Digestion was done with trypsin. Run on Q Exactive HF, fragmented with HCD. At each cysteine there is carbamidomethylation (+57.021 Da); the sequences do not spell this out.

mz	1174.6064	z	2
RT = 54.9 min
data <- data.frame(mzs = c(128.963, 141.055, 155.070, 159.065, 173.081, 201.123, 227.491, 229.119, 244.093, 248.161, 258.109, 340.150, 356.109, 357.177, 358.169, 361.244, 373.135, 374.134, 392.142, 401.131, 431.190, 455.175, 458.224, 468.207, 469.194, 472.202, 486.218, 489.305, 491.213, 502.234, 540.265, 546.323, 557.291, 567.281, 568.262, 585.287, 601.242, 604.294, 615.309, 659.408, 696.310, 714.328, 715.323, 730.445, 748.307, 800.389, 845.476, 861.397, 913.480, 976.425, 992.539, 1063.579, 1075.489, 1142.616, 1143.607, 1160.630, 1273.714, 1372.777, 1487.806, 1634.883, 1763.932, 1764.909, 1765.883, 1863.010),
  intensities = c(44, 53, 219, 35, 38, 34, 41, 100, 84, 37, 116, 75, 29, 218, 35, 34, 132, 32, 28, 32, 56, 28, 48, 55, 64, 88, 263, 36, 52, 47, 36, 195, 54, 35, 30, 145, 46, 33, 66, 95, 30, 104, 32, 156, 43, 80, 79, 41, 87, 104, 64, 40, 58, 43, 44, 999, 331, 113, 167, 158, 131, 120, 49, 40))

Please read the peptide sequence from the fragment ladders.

For precursor m/z 1174.6064 and charge 2+: neutral mass 2347.198 Da.

y ions read from the C-terminal end; the starting point is water plus a proton (19.018):
y2 248.161: +229.143 = tentatively K + T, order unknown
y3 361.244: +113.083 = L/I
y4 489.305: +128.061 = Q
y5 546.323: +57.018 = G
y6 659.408: +113.085 = L/I
y7 730.445: +71.037 = A
y8 845.476: +115.031 = D
y9 992.539: +147.063 = F
y10 1063.579: +71.040 = A
y11 1160.630: +97.051 = P
y12 1273.714: +113.084 = L/I
y13 1372.777: +99.063 = V
y14 1487.806: +115.029 = D
y15 1634.883: +147.077 = F
y16 1763.932: +129.049 = E
y17 1863.010: +99.078 = V
From: last y ion; to: whole peptide (MH+); difference: 485.20 = residues not identified by this step

The b series is read from the N-terminus and starts from a proton (1.007):
b2 229.119: +228.112 = tentatively D + L/I, or E + V, or M + P, order unknown
b3 357.177: +128.058 = Q
b4 486.218: +129.041 = E
b5 585.287: +99.069 = V
b6 714.328: +129.041 = E
b7 861.397: +147.069 = F
b8 976.425: +115.028 = D
b9 1075.489: +99.064 = V

Putting the steps together: <228.112>QEVEFDVLPAFDALGQL<229.143>. This is not a full sequence. Each L may be isoleucine.

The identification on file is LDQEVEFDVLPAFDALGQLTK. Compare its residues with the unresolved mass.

LD accounts for the 228.112 gap (calc. 228.111).
TK accounts for the 229.143 gap (calc. 229.143).
Calculated mass 2347.195 Da; observed 2347.198 Da.

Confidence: 99%
Interpreted peaks:
ion	m/z
y2	248.161
y3	361.244
y4	489.305
y5	546.323
y6	659.408
y7	730.445
y8	845.476
y9	992.539
y10	1063.579
y11	1160.630
y12	1273.714
y13	1372.777
y14	1487.806
y15	1634.883
y16	1763.932
y17	1863.010
b2	229.119
b3	357.177
b4	486.218
b5	585.287
b6	714.328
b7	861.397
b8	976.425
b9	1075.489
y11-18	1142.616
y11-17	1143.607
b3-17	340.150
b4-18	468.207
b4-17	469.194
b5-18	567.281
b5-17	568.262
b6-18	696.310
a2	201.123
a4	458.224
a5	557.291
internal DQ	244.093
internal QE	258.109
internal DQE	373.135
internal EFD-18	374.134
internal EFD	392.142
internal PAFD	431.190
internal DQEV	472.202
internal VEFD	491.213
internal PAFDAL	615.309